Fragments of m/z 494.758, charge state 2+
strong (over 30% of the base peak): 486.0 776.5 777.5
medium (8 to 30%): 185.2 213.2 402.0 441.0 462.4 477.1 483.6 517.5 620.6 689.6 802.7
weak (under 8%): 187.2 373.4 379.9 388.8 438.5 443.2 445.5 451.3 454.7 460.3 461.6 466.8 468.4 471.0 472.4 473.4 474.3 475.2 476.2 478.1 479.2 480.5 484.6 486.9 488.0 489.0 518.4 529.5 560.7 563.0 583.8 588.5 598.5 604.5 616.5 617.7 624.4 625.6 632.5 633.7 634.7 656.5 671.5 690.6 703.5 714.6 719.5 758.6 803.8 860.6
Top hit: LVGSDGSPTR [99%]
Modified residues: none
Chemical formula: C40H69N13O16
Monoisotopic mass: 987.4985 Da
Bonds covered: 6 of 9
Precursor neutral mass: 987.501 Da
Residues the ladder does not order: L1-V2, P8-R10
Ion assignments: 213.2 b2+; 373.4 y3+; 460.3 y4+; 472.4 b5+; 473.4 b5+ 13C; 486.0 precursor-H2O++; 517.5 y5+; 518.4 y5+ 13C; 529.5 b6+; 598.5 b7-H2O+; 616.5 b7+; 632.5 y6+; 719.5 y7+; 758.6 y8-H2O+; 776.5 y8+; 777.5 y8+ 13C

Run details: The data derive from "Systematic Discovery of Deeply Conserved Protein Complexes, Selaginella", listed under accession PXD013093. Sample species: Selaginella moellendorffii. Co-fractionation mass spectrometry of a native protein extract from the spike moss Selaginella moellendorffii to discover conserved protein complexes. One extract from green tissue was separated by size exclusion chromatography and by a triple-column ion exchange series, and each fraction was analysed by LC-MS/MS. Enzyme used for proteolysis: trypsin. Tandem mass spectra were obtained on Orbitrap Fusion Lumos. Fragment masses are of low resolution, good to about 0.5 m/z.